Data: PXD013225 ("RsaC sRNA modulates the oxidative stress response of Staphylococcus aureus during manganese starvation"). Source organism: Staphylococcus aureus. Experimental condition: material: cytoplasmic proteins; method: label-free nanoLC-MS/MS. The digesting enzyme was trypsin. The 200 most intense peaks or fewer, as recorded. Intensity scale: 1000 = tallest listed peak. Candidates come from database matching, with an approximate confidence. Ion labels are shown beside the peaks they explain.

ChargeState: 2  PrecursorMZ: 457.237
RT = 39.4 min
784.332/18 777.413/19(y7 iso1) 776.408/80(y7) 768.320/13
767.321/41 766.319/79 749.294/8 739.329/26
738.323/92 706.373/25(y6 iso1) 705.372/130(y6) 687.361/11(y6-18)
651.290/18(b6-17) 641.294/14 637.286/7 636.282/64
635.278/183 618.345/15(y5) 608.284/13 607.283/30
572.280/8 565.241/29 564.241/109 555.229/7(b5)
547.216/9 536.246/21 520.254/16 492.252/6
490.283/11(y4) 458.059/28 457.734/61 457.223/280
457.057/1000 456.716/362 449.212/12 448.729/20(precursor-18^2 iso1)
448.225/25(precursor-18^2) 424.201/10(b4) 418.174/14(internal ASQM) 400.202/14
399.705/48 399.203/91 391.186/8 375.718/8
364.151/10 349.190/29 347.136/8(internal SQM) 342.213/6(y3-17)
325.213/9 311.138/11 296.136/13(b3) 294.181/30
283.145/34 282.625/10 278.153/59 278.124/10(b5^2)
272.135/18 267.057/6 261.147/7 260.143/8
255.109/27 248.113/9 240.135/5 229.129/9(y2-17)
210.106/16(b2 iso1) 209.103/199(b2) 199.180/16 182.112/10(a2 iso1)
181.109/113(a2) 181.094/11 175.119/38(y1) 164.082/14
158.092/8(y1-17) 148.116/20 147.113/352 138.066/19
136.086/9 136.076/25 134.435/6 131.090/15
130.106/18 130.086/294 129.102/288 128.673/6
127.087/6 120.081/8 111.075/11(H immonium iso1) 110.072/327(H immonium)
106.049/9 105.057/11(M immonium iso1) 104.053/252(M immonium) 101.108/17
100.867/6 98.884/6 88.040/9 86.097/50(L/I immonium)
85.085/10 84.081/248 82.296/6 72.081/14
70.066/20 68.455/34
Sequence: HASQMIAR
Confidence in the match: 0.99
Alternative assignments: none
Mods: none
Explained intensity: 25%
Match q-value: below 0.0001
Measured neutral mass: 912.459 Da
Probably co-isolated: DRYEAMK (2+, m/z 456.72): y1 147.113, b2 272.135, y2 278.153, y3 349.190, b4 564.241, b5 635.278, y5 641.294, b6 766.319